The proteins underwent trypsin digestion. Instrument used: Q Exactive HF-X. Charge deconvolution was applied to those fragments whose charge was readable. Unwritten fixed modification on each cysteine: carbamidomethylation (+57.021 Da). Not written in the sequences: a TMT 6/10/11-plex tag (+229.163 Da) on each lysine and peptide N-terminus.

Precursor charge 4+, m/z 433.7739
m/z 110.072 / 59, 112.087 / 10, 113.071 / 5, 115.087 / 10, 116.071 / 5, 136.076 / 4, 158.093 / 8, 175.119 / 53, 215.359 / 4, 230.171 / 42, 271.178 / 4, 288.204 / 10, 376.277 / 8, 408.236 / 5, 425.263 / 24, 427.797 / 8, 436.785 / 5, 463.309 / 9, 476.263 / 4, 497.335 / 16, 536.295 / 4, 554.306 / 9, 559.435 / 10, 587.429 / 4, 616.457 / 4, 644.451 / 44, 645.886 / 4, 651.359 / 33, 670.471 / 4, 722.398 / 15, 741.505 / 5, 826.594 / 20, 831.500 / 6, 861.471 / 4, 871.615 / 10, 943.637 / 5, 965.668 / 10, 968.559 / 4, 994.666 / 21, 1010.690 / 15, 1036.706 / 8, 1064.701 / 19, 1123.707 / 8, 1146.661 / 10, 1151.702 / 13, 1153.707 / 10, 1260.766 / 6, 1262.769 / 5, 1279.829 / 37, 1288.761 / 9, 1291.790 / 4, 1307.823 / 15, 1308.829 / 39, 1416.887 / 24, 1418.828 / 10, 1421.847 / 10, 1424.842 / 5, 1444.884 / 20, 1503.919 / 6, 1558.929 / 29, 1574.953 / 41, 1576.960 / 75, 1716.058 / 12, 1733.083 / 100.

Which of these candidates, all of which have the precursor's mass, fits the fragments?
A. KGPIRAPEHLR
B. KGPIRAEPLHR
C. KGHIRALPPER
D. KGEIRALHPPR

Choice A (KGPIRAPEHLR).

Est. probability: 99%
Assignments: 110.072 [imm. H], 175.119 [y1], 644.451 [b2], 230.171 [tag ion], 1279.829 [a8], 651.359 [y5], 1416.887 [a9], 425.263 [y3], 1444.884 [b9], 1064.701 [b6-17], 497.335 [b5-17^2+], 1010.690 [b5], 722.398 [y6], 1307.823 [b8], 112.087 [imm. R-17], 559.435 [a1], 288.204 [y2], 554.306 [y4], 158.093 [y1-17], 427.797 [b4^2+], 408.236 [y3-17], 741.505 [b3], 616.457 [a2], 587.429 [b1], 271.178 [y2-17], 536.295 [y4-18], 861.471 [y7-17]